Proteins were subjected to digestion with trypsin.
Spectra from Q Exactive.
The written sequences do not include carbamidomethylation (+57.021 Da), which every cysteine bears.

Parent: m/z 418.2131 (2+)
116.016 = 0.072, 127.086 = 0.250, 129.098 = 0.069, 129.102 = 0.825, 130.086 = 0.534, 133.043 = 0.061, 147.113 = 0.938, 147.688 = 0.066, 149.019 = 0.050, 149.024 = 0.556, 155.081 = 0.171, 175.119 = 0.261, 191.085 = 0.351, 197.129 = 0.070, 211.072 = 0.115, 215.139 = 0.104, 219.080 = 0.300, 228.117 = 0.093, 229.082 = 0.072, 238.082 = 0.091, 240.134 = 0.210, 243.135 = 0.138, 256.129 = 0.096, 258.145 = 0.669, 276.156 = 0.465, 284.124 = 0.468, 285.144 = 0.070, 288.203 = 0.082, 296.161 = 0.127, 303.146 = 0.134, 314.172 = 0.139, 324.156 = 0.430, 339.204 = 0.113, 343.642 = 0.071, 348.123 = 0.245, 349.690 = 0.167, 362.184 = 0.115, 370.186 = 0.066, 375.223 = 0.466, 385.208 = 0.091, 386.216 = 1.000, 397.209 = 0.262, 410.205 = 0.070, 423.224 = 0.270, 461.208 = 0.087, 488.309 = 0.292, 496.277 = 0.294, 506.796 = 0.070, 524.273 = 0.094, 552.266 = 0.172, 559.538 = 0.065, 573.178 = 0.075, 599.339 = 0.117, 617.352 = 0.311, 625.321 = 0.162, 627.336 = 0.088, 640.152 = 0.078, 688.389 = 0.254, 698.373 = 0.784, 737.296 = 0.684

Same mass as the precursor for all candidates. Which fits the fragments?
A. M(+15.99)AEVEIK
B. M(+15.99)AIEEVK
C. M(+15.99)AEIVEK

Candidate C. Matches among the b and y ions: 6 for A, 6 for B and 9 for C.

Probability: 0.90
Identified fragments: y(1)-H2O 129.102, y(1)-NH3 130.086, y(1) 147.113, b(2)-CH4SO 155.081, a(2) 191.085, b(2) 219.080, y(2)-H2O 258.145, y(2) 276.156, b(3)-CH4SO 284.124, int. AEI-H2O 296.161, int. AEI 314.172, b(3) 348.123, y(3) 375.223, precursor-CH4SO²⁺ 386.216, b(4)-CH4SO 397.209, b(4) 461.208, y(4) 488.309, b(5)-CH4SO 496.277, y(5)-H2O 599.339, y(5) 617.352, b(6)-CH4SO 625.321, y(6) 688.389